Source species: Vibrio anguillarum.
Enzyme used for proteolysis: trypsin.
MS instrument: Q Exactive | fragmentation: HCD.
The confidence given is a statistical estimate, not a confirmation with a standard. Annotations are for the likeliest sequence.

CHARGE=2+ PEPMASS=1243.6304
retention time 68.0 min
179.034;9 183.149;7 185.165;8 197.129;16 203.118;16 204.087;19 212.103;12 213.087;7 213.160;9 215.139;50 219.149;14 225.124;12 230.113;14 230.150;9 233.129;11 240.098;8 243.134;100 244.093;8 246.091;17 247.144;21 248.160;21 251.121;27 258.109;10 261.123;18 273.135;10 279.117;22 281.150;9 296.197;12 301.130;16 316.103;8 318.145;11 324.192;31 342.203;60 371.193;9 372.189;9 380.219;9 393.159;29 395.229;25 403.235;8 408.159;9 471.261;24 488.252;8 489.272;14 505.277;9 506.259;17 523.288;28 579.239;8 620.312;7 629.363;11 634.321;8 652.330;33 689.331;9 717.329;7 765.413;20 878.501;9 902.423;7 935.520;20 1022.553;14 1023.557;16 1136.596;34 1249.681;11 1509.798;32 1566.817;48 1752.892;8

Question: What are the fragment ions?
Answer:
- int(LV-CO), 185.17
- int(LV), 213.16
- a(2), 215.14
- int(VF-CO), 219.15
- b(2)-H2O, 225.12
- int(EQ-CO), 230.11
- y(2)-H2O, 230.15
- int(PY-CO), 233.13
- int(EQ-H2O), 240.10
- b(2), 243.13
- int(MN), 246.09
- int(VF), 247.14
- y(2), 248.16
- int(FM-CO), 251.12
- int(EQ), 258.11
- int(PY), 261.12
- int(NW-CO), 273.14
- int(FM), 279.12
- int(NW), 301.13
- int(GPY), 318.15
- b(3)-H2O, 324.19
- b(3), 342.20
- int(LEQ), 371.19
- int(INSG), 372.19
- int(FMN), 393.16
- y(3), 395.23
- b(4)-H2O, 471.26
- int(PYIN), 488.25
- b(4), 489.27
- y(4)-H2O, 505.28
- y(4)-NH3, 506.26
- y(4), 523.29
- int(FMNW), 579.24
- b(5), 620.31
- y(5)-H2O, 634.32
- y(5), 652.33
- b(6)-NH3, 717.33
- y(6), 765.41
- y(7), 878.50
- b(7)-H2O, 902.42
- y(8), 935.52
- y(9), 1022.55
- y(9) 13C, 1023.56
- y(10), 1136.60
- y(11), 1249.68
- y(13), 1509.80
- y(14), 1566.82
- y(15), 1752.89

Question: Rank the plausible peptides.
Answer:
1. ELVFMNWGPYINSGLLEQFTK [99%]

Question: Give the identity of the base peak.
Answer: m/z 243.134 corresponds to b(2), i.e. the first 2 residues (EL), charge 1+.

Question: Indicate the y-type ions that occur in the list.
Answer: y2, y3, y4, y5, y6, y7, y8, y9, y10, y11, y13, y14 and y15.